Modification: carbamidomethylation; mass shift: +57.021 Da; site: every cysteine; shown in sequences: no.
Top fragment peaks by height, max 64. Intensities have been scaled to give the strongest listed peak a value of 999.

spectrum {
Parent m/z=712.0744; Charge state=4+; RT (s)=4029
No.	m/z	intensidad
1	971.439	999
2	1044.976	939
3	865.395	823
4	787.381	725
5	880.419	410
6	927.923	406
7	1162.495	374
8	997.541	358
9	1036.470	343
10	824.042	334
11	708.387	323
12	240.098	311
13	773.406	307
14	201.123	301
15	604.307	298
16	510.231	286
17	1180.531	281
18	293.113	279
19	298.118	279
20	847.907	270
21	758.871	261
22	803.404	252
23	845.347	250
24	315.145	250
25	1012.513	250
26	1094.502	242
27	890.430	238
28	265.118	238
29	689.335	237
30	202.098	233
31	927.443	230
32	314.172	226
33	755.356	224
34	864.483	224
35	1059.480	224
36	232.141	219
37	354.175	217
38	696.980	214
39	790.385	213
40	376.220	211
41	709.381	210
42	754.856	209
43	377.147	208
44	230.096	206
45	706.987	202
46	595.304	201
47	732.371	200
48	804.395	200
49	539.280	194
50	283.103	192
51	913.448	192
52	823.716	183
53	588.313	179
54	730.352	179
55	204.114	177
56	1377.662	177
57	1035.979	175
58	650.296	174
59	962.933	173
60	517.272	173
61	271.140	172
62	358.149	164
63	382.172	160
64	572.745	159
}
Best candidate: (+43.01)-WQEGNVFSCSVMHEALHNHYTQK - 90%
Mods: carbamylation on the N-terminus
Calculated mass: 2844.2497 Da
Precursor mass error: +6.6 ppm
Share of listed intensity explained: 37%
Bond coverage: 14 of 22
From protein: Immunoglobulin heavy constant gamma 4 (IGHG4, P01861)
Neutral mass: 2844.268 Da
Order taken from the database: E3-N5, H13-L16, N18-H19, T21-K23
Fragment annotation:
376.220 → y_3
539.280 → y_4
790.385 → y_6
927.443 → y_7
1377.662 → y_11
689.335 → y_11^2
754.856 → y_12^2
804.395 → y_13^2
847.907 → y_14^2
927.923 → y_15^2
971.439 → y_16^2
1044.976 → y_17^2
696.980 → y_17^3
1094.502 → y_18^2
230.096 → b_1
358.149 → b_2
962.933 → y_16-NH3^2
1035.979 → y_17-H2O^2
1036.470 → y_17-NH3^2
202.098 → a_1
271.140 → internal-GNV
314.172 → internal-EAL
755.356 → y_12^2 iso1

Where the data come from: Organism(s): Homo sapiens. Sample conditions: material: lung tissue; clinical group: lung adenocarcinoma tumor; method: nanoLC-MS/MS, Q Exactive Plus, data-dependent, label-free. Protease used: trypsin. The fragments were produced by HCD.